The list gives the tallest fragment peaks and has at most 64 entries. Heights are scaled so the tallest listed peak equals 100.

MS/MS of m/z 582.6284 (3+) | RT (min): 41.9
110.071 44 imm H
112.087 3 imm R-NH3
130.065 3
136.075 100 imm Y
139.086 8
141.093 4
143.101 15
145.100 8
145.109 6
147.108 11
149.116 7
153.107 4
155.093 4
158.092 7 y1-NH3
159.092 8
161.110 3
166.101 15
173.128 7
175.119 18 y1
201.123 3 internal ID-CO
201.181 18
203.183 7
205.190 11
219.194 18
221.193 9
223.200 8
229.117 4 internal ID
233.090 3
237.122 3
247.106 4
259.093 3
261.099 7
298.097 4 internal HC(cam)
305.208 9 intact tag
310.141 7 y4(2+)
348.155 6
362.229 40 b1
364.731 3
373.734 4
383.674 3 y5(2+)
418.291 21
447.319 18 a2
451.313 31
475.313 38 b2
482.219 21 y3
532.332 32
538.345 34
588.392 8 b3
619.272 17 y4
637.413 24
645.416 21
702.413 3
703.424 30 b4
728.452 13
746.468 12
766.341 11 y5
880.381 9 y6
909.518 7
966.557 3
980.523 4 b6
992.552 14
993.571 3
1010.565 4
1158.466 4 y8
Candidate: (itraq8)-GLIDYNFHC(cam)FR (0.99)
Mods: an iTRAQ 8-plex tag on the N-terminus and carbamidomethylation on C9
Theoretical neutral mass: 1744.8662 Da
Explained intensity: 48%
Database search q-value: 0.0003
Neutral mass: 1744.863 Da
Stretches of unproven order: C9-F10

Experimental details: Peptides were produced with trypsin as the protease. The experiment used Q Exactive as its mass spectrometer.